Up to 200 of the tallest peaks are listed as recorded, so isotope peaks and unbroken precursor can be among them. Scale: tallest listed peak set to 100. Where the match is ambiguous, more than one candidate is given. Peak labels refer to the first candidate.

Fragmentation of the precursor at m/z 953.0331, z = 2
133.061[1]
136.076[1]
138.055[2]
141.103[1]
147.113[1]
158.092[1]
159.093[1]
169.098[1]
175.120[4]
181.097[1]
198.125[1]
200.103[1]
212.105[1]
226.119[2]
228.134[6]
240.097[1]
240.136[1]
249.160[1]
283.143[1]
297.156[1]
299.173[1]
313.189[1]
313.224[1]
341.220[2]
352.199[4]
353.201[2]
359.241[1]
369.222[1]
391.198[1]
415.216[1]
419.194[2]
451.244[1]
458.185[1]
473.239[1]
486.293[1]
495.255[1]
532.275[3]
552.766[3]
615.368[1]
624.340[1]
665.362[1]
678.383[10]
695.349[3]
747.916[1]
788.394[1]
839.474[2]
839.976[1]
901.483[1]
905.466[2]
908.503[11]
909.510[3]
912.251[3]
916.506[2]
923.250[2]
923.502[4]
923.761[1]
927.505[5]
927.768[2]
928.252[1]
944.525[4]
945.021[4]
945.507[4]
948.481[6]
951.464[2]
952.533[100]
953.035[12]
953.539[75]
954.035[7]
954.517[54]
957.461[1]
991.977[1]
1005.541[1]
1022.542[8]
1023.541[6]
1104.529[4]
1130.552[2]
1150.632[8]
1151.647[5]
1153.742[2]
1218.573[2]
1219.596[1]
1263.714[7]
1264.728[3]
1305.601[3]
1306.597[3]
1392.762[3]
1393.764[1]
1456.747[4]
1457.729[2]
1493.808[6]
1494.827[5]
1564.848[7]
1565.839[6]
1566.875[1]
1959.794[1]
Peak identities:
| m/z | ion |
|---|---|
| 175.120 | y1 +R |
| 359.241 | y3 +LA |
| 908.503 | y7 |
| 1022.542 | y8 +N |
| 1150.632 | y9 +K |
| 1263.714 | y10 +L |
| 1392.762 | y11 +E |
| 1493.808 | y12 +T |
| 1564.848 | y13 +A |
| 839.474 | y14²⁺ +I |
| 228.134 | b3 +GAV |
| 341.220 | b4 +I |
| 158.092 | y1-NH3 |
| 624.340 | b7-H2O |
| 313.224 | a4 |
| 944.525 | prec-NH3²⁺ |
| 953.035 | prec²⁺ |
| 415.216 | int(IATE) |
| 136.076 | imm Y |
| 839.976 | y14²⁺ 13C |
| 909.510 | y7 13C |
| 945.021 | prec-NH3²⁺ 13C |
| 1023.541 | y8 13C |
| 1264.728 | y10 13C |
| 1393.764 | y11 13C |
| 1565.839 | y13 13C |
Sequence: GAVIATELKNNSYK(+57.02)LAR [favoured]
Precursor neutral mass: 1904.052 Da

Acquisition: The specimen is from Homo sapiens. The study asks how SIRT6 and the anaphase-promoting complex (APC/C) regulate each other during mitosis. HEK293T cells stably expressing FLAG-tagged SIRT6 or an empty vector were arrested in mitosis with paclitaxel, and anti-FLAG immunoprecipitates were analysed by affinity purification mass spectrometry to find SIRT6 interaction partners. Sample conditions: strain: HEK293T; material: cells; treatment: paclitaxel (mitotic arrest); time: mitosis; medium: DMEM with 10% fetal bovine serum; extract: anti-FLAG immunoprecipitation, in-gel digest. Digested with trypsin. The mass spectrometer used was Q Exactive HF, with HCD as the fragmentation method.